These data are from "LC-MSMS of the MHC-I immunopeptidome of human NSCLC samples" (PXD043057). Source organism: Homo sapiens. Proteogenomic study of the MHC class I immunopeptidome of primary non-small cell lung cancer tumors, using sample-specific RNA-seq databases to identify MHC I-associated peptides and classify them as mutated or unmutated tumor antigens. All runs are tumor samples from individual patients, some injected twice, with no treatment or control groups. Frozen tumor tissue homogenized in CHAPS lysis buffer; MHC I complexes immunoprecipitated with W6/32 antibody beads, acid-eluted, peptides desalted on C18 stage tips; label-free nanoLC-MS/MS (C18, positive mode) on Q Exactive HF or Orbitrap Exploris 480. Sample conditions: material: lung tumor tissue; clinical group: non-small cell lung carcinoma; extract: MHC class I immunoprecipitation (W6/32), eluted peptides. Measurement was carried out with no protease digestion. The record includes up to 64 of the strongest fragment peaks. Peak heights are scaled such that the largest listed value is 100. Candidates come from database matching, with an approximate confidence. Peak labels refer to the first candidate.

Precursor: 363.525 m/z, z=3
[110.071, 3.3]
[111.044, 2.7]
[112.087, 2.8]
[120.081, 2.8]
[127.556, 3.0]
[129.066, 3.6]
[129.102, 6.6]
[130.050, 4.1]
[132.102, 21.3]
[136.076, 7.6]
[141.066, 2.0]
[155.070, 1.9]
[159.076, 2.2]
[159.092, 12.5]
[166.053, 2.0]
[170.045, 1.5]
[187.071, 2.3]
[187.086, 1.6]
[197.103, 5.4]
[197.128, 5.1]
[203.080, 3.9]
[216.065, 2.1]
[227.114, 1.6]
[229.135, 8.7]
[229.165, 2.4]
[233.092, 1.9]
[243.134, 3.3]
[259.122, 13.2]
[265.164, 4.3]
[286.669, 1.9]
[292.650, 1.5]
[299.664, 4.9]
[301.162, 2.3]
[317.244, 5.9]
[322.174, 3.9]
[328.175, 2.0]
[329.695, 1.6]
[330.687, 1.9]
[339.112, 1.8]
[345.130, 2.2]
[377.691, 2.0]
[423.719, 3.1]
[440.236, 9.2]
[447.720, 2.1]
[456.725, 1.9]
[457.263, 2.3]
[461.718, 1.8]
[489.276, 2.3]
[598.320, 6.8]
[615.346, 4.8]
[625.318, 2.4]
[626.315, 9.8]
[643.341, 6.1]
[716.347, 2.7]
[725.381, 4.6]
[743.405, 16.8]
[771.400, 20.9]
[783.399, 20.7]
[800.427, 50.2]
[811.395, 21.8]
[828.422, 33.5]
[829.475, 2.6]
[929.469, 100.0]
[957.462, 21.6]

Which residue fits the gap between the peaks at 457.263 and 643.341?
The two peaks differ by 186.078; this matches tryptophan (W), residue mass 186.079.

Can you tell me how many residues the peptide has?
It contains 9 residues.

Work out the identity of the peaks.
112.087 is R-NH3 immonium | 132.102 is y1 | 159.092 is W immonium | 197.103 is b2-NH3 | 229.135 is b4++ | 243.134 is y2-H2O | 301.162 is b3 | 322.174 is b5++ | 377.691 is b6-NH3++ | 440.236 is b4-NH3 | 457.263 is b4 | 615.346 is a5 | 626.315 is b5-NH3 | 643.341 is b5 | 743.405 is a6 | 771.400 is b6 | 800.427 is a7 | 811.395 is b7-NH3 | 828.422 is b7 | 929.469 is a8 | 957.462 is b8

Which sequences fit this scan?
GRSRWQGEL
Certainty: 0.99
Lower-ranked matches: none close

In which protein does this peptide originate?
General transcription factor 3C polypeptide 1 (GTF3C1, Q12789), residues 185 to 193.

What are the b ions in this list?
b3, b4, b5, b6, b7 and b8.

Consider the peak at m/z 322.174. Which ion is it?
That's b5++ at m/z 322.174, in other words the first 5 residues (GRSRW), charge 2+.

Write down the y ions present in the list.
y1.